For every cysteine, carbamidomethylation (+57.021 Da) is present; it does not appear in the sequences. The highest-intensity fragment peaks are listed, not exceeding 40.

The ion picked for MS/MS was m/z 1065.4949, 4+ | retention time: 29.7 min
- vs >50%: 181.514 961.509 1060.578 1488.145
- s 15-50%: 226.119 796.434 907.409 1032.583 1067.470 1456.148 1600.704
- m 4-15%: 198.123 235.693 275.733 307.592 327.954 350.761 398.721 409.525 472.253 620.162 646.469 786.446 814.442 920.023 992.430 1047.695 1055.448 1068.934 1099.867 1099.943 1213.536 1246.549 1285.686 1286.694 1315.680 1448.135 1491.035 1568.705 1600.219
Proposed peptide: RAVVAESTFVPQPDTTAEYELNGGCHYVIM[Oxidation]PCTYGPGR
Chance of being right: 60%
Measured neutral mass: 4257.950 Da
Peaks accounted for:
- b10, 1060.578
- b9, 961.509
- a10, 1032.583
- y8, 907.409
- b8-H2O, 796.434
- b9-H2O++, 472.253
- b8, 814.442
- b12 isotope, 1286.694
- b8-H2O++, 398.721
- a8, 786.446
- b12, 1285.686

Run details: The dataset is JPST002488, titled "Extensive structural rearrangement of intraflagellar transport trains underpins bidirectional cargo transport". Sample species: Chlamydomonas reinhardtii. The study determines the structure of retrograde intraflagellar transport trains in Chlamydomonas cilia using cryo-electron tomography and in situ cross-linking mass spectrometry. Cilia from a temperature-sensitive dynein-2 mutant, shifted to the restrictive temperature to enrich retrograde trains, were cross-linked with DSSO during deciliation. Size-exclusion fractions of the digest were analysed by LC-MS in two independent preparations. Recorded for this sample: strain: CC-4422 (dhc1b-3, mt+); genotype: dhc1b-3 temperature-sensitive dynein-2 heavy chain mutant; material: cilia; treatment: 34 °C for 10 hours, in situ DSSO cross-linking; medium: Tris-acetate-phosphate (TAP); extract: DSSO cross-linked peptides, size exclusion chromatography fraction; fraction: SEC B2. Digestion of the proteins employed trypsin. Acquisition was done on Orbitrap Eclipse.